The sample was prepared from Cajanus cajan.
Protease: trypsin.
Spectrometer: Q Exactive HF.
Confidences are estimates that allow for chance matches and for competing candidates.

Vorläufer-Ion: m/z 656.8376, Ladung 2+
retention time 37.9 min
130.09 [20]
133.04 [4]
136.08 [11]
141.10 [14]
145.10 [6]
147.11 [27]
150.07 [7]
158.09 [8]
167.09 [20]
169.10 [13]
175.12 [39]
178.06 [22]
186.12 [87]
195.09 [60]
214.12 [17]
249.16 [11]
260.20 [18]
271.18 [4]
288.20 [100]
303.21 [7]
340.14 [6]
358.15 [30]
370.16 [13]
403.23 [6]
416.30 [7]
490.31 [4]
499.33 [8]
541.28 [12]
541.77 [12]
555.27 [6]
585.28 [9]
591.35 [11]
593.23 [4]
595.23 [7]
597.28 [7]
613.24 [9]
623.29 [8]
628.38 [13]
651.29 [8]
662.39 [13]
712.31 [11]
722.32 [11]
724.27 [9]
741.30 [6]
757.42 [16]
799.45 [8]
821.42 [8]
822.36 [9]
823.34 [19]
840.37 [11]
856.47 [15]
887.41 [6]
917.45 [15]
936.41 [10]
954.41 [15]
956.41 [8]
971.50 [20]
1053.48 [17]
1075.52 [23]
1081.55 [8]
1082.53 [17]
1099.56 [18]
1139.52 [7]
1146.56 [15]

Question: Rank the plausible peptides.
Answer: {"NVQDGHATMVIK": "99%"}

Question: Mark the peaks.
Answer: y1-17 at 130.09, y1 at 147.11, a2 at 186.12, b2 at 214.12, y2 at 260.20, y4 at 490.31, y10-18^2+ at 541.28, y10-17^2+ at 541.77, y5 at 591.35, a6 at 623.29, b6 at 651.29, y6 at 662.39, b7 at 722.32, y7 at 799.45, y8 at 856.47, b9-18 at 936.41, b9 at 954.41, y9 at 971.50, b10 at 1053.48, y10-18 at 1081.55, y10-17 at 1082.53, y10 at 1099.56
Likely also present: GHYLNATAGTC[Carbamidomethyl]EEM[Oxidation]IKR (3+), giving y1 at 175.12, b2 at 195.09, y2 at 303.21, b3 at 358.15, y3 at 416.30, b5 at 585.28, y6 at 821.42, y9 at 1139.52